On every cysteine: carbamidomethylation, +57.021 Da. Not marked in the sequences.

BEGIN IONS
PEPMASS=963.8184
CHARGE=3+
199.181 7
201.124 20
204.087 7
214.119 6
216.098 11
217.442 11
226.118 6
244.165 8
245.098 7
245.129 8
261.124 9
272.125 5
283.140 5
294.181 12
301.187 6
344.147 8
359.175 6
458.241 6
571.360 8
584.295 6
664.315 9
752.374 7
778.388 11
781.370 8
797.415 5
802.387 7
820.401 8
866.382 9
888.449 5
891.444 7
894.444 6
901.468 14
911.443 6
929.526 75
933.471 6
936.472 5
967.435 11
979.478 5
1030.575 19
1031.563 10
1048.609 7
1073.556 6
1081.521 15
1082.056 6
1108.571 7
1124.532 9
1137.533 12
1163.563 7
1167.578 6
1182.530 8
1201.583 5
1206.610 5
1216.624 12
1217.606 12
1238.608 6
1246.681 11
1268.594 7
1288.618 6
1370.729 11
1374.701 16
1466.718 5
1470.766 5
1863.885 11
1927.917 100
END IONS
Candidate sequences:
  SGAISDTELQQALSNGTWTPFNPVTVR: 90%
Mods: none; Molecular formula: C126H197N35O43; Calculated monoisotopic mass: 2888.4305 Da; Precursor mass error: +1.0 ppm; Bond coverage: 7 of 26; Neutral mass: 2888.433 Da; Stretches of unproven order: S1-A3, I4-A12, L13-N15, G16-T17, P20-N22, P23-R27
Annotation: b3+ = 216.098, internal-PFN = 359.175, internal-FNPV = 458.241, y5+ = 571.360, y8+ = 929.526, y9+ = 1030.575, b12+ = 1201.583, y10+ = 1216.624, y12+ = 1374.701, y13-H2O+ = 1470.766

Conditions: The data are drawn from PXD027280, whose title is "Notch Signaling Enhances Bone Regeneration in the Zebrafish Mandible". This one is from Danio rerio. Homogenized mandible tissue protein (200 µg) digested by FASP with LysC and trypsin, C18 desalted; nanoUPLC 180 min reversed-phase gradient on Q Exactive HF, positive ESI, Top15 data-dependent HCD. Conditions of this sample: material: regenerating mandible tissue. Enzymatic digestion was performed using trypsin. These spectra were measured on Q Exactive HF. Fragment peaks have been charge-reduced to 1+ wherever their charge could be determined.